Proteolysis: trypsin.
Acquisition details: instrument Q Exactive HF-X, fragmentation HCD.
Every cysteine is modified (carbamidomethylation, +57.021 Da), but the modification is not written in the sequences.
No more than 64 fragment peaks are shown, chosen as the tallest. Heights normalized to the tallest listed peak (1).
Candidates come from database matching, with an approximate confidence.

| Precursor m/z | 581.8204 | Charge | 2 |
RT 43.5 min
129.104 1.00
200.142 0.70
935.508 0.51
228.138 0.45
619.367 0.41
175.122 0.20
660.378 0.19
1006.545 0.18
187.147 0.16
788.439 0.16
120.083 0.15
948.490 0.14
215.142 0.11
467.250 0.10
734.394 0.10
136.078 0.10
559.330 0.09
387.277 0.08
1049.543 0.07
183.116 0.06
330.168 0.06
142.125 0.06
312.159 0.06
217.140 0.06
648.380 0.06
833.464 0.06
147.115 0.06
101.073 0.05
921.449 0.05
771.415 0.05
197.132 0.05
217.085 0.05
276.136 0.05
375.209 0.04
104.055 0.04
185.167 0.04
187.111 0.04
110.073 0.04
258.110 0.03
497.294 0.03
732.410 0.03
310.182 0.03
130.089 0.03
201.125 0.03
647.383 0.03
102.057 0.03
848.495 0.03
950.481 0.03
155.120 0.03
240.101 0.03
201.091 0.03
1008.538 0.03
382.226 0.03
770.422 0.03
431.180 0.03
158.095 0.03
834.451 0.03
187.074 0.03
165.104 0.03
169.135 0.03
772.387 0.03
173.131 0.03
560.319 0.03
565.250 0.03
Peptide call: ITDVDPIAYR - 0.99
Modifications: none; Molecular formula: C52H83N13O17; Theoretical neutral mass: 1161.6030 Da; Precursor error: +20.0 ppm; Observed mass: 1161.626 Da; Order taken from the database: P6-Y9
Interpreted peaks: 175.122 is y(1), 619.367 is y(5), 310.182 is y(5)²⁺, 734.394 is y(6), 833.464 is y(7), 948.490 is y(8), 1049.543 is y(9), 215.142 is b(2), 330.168 is b(3), 158.095 is y(1)-NH3, 197.132 is b(2)-H2O, 312.159 is b(3)-H2O, 187.147 is a(2), 136.078 is Y immonium